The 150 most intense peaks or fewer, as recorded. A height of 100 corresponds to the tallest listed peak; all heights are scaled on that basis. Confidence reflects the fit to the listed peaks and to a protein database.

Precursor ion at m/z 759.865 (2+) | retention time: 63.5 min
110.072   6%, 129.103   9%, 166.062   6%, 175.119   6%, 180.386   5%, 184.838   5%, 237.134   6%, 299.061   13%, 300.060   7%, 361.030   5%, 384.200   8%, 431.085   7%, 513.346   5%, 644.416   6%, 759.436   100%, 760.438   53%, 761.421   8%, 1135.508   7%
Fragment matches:
175.12: y1 +R
1135.51: y9
237.13: b2 +VH
384.20: b3 +F
110.07: imm. H
Putative peptide: VHFVEQAEFC(+57.02)PR
Chance of being right: 90%
Matched intensity: 13%
Cleavages seen: 3 of 11
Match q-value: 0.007
Observed mass: 1517.715 Da

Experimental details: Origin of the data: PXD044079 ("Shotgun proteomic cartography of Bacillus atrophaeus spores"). Material from Bacillus atrophaeus ATCC 9372 was analysed. Experimental condition: strain: ATCC 9372; material: spores; extract: SDS-PAGE single band, trypsin digest. Protease: trypsin. MS/MS acquired on Q Exactive HF.